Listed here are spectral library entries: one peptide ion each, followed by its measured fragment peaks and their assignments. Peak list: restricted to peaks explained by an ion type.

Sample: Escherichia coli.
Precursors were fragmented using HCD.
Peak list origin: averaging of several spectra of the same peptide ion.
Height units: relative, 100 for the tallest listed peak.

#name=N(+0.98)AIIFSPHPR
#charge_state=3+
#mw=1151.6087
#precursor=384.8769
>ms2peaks
> 86.097/100 = immonium L/I
> 88.040/3 = a1
> 110.072/4 = immonium H
> 120.081/24 = immonium F
> 157.133/6 = AI-CO internal
> 158.092/1 = y1-NH3
> 159.076/38 = a2
> 169.061/1 = b2-H2O
> 175.119/7 = y1
> 185.128/2 = AI internal
> 187.071/14 = b2
> 199.180/21 = II-CO internal
> 205.119/7 = y3++
> 207.111/7 = FS-CO internal
> 227.175/6 = II internal
> 233.165/15 = IF-CO internal
> 235.112/3 = FS internal
> 253.645/19 = y4++
> 255.145/2 = y2-NH3
> 261.160/7 = IF internal
> 272.172/13 = y2
> 288.156/4 = y5-H2O++
> 297.161/7 = y5++
> 300.155/3 = b3
> 304.140/1 = SPH-H2O internal
> 322.151/1 = SPH internal
> 348.192/2 = IFS internal
> 361.690/3 = y6-H2O++
> 370.695/6 = y6++
> 409.230/5 = y3
> 418.232/1 = y7-H2O++
> 427.237/2 = y7++
> 469.219/1 = FSPH internal
> 506.284/24 = y4
> 593.315/27 = y5
> 722.373/1 = y6-H2O
> 723.361/2 = y6-NH3
> 740.383/32 = y6
> 853.467/3 = y7
Probability correct: 0.99

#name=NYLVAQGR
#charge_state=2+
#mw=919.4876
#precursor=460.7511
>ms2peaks
> 72.081/41 = immonium V
> 84.045/12 = immonium Q-NH3
> 86.097/91 = immonium L/I
> 87.056/10 = a1
> 101.071/15 = immonium Q
> 112.087/5 = immonium R-NH3
> 136.076/54 = immonium Y
> 143.118/6 = VA-CO internal
> 158.092/6 = y1-NH3
> 171.113/7 = VA internal
> 175.119/25 = y1
> 185.165/8 = LV-CO internal
> 186.087/2 = QG internal
> 200.103/5 = AQ internal
> 213.160/5 = LV internal
> 215.115/3 = y2-NH3
> 232.141/6 = y2
> 249.160/6 = YL-CO internal
> 250.118/100 = a2
> 261.087/5 = b2-NH3
> 277.154/3 = YL internal
> 278.113/30 = b2
> 299.171/3 = VAQ internal
> 343.170/4 = y3-NH3
> 360.199/8 = y3
> 373.186/5 = b3-H2O
> 374.170/4 = b3-NH3
> 391.197/25 = b3
> 414.209/4 = y4-NH3
> 431.236/48 = y4
> 513.278/3 = y5-NH3
> 530.304/73 = y5
> 643.388/68 = y6
Probability correct: 0.99